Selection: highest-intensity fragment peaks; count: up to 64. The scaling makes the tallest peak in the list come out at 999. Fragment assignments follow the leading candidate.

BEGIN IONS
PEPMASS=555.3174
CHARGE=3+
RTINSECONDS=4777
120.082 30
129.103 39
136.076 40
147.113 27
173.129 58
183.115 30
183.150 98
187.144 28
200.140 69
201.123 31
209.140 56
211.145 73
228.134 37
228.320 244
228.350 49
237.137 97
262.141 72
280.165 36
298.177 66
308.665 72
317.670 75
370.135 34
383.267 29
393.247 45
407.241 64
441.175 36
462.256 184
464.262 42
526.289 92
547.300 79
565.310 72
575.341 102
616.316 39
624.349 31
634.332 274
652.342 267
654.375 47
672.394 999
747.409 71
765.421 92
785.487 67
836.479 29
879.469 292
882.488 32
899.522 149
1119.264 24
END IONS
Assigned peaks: 147.113: y1; 262.141: y2; 462.256: y4; 575.341: y5; 672.394: y6; 393.247: y7++; 899.522: y8; 237.137: b2; 407.241: b4; 464.262: b5; 565.310: b6; 652.342: b7; 765.421: b8; 879.469: b9; 129.103: y1-H2O; 882.488: y8-NH3; 547.300: b6-H2O; 634.332: b7-H2O; 317.670: b7-H2O++; 209.140: a2; 624.349: a7; 173.129: int(SI-CO); 183.115: int(SI-H2O); 183.150: int(IP-CO); 200.140: int(IN-CO); 201.123: int(SI); 211.145: int(IP); 228.134: int(IN); 280.165: int(PLS-H2O); 298.177: int(PLS); 526.289: int(PLSLD)
Rank 1: HVGLGTSINIPLSLDK (99%)
Modified residues: none
Bonds covered: 12 of 15
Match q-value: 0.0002
Protein: NemA protein (NCTC10529_01349, A0AAX2J3X5)
Precursor neutral mass: 1662.930 Da

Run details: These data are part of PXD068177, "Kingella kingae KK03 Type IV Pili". Sample: Kingella kingae PYKK081. The sample: strain: KK03; genotype: wild type; material: purified type IV pili; medium: chocolate agar. Proteolysis: trypsin. The instrument in this experiment was Orbitrap Exploris 480.